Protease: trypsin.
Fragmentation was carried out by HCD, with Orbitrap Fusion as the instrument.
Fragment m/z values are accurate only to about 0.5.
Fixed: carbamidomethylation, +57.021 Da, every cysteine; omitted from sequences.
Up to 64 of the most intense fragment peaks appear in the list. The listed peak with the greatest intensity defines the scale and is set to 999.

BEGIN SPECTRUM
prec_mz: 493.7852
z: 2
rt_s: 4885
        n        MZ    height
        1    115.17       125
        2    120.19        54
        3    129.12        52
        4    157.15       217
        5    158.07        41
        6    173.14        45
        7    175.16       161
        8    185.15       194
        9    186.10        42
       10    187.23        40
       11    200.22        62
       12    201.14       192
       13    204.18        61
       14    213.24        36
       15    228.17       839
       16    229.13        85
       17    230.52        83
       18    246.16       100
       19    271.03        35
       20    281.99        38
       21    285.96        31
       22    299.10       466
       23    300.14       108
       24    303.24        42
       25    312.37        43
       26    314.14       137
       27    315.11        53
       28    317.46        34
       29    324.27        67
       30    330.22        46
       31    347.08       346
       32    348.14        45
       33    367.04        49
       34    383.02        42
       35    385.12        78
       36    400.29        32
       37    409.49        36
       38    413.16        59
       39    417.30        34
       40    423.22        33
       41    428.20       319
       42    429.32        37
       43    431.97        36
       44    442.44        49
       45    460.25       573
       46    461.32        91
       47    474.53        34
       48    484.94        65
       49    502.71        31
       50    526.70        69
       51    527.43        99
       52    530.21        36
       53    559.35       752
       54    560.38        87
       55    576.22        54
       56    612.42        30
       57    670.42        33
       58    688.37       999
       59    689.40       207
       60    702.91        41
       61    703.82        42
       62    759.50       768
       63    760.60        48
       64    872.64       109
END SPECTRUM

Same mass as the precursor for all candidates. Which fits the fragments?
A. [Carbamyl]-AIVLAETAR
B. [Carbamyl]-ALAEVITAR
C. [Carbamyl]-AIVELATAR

Option: B; peptide: [Carbamyl]-ALAEVITAR.

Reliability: 0.90
Peak assignments: b1 at 115.17 | y1-H2O at 157.15 | y1 at 175.16 | a2 at 200.22 | b2 at 228.17 | y4++ at 230.52 | y2 at 246.16 | b3 at 299.10 | y3-NH3 at 330.22 | y3 at 347.08 | b4 at 428.20 | b4 M+1 at 429.32 | y4 at 460.25 | y4 M+1 at 461.32 | b5 at 527.43 | y5 at 559.35 | y5 M+1 at 560.38 | a6 at 612.42 | y6-H2O at 670.42 | y6 at 688.37 | y6 M+1 at 689.40 | y7 at 759.50 | y7 M+1 at 760.60 | y8 at 872.64